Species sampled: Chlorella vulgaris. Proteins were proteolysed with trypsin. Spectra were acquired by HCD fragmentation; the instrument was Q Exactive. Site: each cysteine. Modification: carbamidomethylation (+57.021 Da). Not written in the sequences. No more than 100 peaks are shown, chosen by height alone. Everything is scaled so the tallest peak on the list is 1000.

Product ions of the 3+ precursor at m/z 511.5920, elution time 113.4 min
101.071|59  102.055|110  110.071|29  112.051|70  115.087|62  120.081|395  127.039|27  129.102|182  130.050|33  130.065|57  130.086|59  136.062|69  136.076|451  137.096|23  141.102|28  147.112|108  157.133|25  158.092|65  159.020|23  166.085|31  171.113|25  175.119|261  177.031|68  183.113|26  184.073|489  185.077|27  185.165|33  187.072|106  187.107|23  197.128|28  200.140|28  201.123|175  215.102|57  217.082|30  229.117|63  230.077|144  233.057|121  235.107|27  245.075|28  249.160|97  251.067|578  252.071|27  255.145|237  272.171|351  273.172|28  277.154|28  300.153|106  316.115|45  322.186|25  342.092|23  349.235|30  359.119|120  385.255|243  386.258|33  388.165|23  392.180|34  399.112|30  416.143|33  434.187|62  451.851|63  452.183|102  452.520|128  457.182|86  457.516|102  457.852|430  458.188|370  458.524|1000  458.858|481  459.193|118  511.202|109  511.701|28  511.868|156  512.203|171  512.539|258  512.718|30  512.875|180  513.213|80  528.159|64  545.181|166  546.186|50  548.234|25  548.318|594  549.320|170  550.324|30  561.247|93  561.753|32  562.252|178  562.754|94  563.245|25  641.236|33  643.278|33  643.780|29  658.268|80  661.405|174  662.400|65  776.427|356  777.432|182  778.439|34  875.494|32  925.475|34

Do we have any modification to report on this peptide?
The answer is no.

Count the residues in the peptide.
Its length is 13 residues.

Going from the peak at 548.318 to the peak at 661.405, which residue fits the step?
Observed difference: 113.087. Matching residue: leucine or isoleucine (L/I). Residue mass: 113.084.

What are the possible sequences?
1. NDEGEIVDLYIPR (confident, 99%)

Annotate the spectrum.
102.055,imm. E
136.076,imm. Y
158.092,y1-17
175.119,y1
230.077,b2
255.145,y2-17
272.171,y2
273.172,y2 isotope
300.153,int(GEI)
316.115,int(EGE)
342.092,b3-17
359.119,b3
385.255,y3
386.258,y3 isotope
392.180,int(DLY)
399.112,b4-17
416.143,b4
528.159,b5-17
545.181,b5
546.186,b5 isotope
548.318,y4
549.320,y4 isotope
550.324,y4 2nd isotope
641.236,b6-17
658.268,b6
661.405,y5
776.427,y6
777.432,y6 isotope
778.439,y6 2nd isotope
875.494,y7

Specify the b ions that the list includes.
b2, b3, b4, b5 and b6.

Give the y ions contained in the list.
y1, y2, y3, y4, y5, y6 and y7.

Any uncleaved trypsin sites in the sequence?
No.